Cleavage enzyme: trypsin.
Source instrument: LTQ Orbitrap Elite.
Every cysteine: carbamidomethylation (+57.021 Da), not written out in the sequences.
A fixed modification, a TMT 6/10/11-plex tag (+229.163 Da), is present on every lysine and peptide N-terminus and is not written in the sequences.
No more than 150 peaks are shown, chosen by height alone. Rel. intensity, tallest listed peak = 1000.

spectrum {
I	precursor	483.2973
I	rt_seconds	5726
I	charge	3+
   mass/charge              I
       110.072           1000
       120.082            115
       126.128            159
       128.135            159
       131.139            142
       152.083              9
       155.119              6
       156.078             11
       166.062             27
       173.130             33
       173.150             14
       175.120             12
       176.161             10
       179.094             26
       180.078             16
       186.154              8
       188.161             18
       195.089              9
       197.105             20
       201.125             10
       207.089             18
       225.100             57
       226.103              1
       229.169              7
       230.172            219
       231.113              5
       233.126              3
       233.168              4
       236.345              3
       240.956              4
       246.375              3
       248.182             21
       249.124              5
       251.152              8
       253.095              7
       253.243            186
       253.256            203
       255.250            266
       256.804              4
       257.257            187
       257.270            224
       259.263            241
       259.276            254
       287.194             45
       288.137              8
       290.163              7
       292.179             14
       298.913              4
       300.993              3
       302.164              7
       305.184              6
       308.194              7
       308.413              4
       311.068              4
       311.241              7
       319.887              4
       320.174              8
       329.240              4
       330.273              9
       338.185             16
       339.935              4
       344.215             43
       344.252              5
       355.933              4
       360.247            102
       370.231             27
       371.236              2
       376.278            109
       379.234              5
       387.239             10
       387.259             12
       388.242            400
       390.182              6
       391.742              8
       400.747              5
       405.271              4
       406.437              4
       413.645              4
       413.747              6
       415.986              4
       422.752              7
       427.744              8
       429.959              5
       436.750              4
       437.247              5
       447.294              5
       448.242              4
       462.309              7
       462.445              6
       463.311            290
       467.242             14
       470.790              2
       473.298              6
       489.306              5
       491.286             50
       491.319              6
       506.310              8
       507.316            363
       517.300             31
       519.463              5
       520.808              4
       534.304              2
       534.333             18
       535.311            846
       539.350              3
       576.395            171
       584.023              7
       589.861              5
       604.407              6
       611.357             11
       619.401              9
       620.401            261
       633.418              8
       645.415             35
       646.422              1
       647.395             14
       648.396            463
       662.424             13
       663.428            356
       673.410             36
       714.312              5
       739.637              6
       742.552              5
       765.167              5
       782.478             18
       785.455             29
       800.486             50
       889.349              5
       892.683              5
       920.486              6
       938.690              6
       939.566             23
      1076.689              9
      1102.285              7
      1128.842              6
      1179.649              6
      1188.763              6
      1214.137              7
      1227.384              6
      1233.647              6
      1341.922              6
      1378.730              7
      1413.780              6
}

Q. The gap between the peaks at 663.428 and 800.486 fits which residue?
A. Between the peaks lies a gap of 137.058, matching histidine (H), for which the residue mass is 137.059.

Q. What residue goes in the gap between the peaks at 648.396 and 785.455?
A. Peak-to-peak difference 137.059; matches histidine (H), residue mass 137.059.

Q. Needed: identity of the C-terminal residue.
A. Lysine [K].

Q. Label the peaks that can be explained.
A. immonium H at 110.072, immonium F at 120.082, reporter at 126.128, reporter at 128.135, reporter at 131.139, int(SL-28) at 173.130, int(HS-28) at 197.105, int(SL) at 201.125, int(HS-18) at 207.089, int(HS) at 225.100, int(HS) 13C at 226.103, whole tag at 230.172, int(TF-18) at 231.113, int(TF) at 249.124, int(IH) at 251.152, b1 at 287.194, int(IHS-18) at 320.174, int(IHS) at 338.185, a2 at 360.247, b2-18 at 370.231, b2-18 13C at 371.236, y1 at 376.278, b2 at 388.242, y5-18^2 at 391.742, y5^2 at 400.747, b6-18^2 at 427.744, b6^2 at 436.750, y2 at 463.311, a3 at 507.316, b3-18 at 517.300, b3 at 535.311, y3 at 576.395, a4 at 620.401, y4-18 at 645.415, y4-18 13C at 646.422, b4 at 648.396, y4 at 663.428, y5-18 at 782.478, b5 at 785.455, y5 at 800.486

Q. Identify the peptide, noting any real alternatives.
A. GTFIHSLSK
Probability: 0.99

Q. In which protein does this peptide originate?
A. Uncharacterized protein (MGAL_10B034270, A0A8B6H837), residues 23 to 31.